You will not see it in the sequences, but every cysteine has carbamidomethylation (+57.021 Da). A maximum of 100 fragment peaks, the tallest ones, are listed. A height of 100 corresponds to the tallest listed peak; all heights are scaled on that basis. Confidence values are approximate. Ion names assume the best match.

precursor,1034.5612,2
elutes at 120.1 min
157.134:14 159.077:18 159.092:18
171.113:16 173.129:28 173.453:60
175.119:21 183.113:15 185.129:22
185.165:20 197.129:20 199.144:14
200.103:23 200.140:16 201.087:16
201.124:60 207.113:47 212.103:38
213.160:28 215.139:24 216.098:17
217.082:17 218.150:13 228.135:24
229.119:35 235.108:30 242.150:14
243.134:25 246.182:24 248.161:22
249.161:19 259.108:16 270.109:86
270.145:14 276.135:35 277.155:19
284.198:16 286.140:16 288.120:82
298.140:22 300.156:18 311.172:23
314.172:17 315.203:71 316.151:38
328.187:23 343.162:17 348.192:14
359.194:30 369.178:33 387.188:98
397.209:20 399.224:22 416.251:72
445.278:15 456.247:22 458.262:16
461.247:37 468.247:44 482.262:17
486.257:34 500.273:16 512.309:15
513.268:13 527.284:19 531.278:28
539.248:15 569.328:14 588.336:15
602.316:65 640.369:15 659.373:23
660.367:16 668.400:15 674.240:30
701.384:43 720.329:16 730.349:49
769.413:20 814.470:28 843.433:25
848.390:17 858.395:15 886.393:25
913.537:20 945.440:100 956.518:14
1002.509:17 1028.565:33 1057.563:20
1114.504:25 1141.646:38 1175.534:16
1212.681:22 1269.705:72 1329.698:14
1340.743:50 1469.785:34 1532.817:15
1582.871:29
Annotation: b4 387.188, b3-H2O 270.109, b3 288.120, y4 416.251, y13 1269.705, y3 315.203, y6 602.316, y2-NH3 201.124, y14 1340.743, b5-H2O 468.247, y7 701.384, y11 1141.646, SEV internal 316.151, y15 1469.785, b5 486.257, y10 1028.565, b4-H2O 369.178, a4 359.194, y16 1582.871, y8 814.470, y5 531.278, AGA internal 200.103, EVV internal 328.187, SEV-H2O internal 298.140, y4-NH3 399.224, y12 1212.681, y9 913.537, b2 159.077, ALD internal 300.156, LEA internal 314.172, LVA internal 284.198, a5 458.262, VAD internal 286.140, y2-H2O 200.140, TPA internal 270.145, GAL internal 242.150, y5-H2O 513.268, y2 218.150
Candidate peptides:
1. ASEVVLEAGALDVLVADTPAK	0.99
PTMs: none | Elemental formula: C91H154N22O32 | Calculated monoisotopic mass: 2067.1100 Da | Backbone bonds with an ion: 18 of 20 | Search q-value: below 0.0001 | Source protein: Putative glycolate oxidase, subunit GlcD (glcD, D5REL4) | Protein's organism: Fusobacterium nucleatum

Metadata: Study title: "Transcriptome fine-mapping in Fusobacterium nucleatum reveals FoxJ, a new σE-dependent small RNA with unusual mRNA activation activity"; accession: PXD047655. Species of origin: Fusobacterium nucleatum subsp. nucleatum ATCC 23726. Experimental condition: strain: ATCC 23726; material: cells; genome: NZ_CP028109.1. Protein cleavage by trypsin. The fragmentation method was HCD, and the measurements were made on Orbitrap Fusion.